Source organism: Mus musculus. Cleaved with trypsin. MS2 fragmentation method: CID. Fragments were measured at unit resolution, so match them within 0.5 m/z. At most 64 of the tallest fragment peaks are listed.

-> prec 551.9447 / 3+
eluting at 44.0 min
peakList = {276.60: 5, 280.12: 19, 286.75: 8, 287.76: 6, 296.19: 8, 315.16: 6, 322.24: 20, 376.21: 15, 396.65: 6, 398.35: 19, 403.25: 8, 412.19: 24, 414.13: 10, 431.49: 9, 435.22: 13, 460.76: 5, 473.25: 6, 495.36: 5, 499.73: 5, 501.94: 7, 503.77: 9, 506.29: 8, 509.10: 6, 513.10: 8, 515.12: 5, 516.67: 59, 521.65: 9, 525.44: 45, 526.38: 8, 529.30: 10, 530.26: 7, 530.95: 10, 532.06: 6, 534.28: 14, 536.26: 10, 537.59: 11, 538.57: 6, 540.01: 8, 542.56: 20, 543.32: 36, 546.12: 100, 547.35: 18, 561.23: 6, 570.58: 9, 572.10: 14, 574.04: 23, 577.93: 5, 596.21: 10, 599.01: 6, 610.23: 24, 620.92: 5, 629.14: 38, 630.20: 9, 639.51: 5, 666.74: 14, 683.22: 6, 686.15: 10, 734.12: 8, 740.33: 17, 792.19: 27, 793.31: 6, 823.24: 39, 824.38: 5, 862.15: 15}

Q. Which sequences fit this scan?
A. (tmt)-LAC(cam)C(cam)QYGHIFR (secure)

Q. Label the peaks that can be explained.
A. 435.22 = y3; 572.10 = y4; 286.75 = y4^2; 629.14 = y5; 792.19 = y6; 396.65 = y6^2; 460.76 = y7^2; 414.13 = b2; 574.04 = b3; 734.12 = b4; 862.15 = b5; 431.49 = b5^2; 513.10 = b6^2; 610.23 = b8^2; 666.74 = b9^2; 740.33 = b10^2; 630.20 = y5+i; 793.31 = y6+i

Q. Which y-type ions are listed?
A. y3, y4, y5, y6 and y7.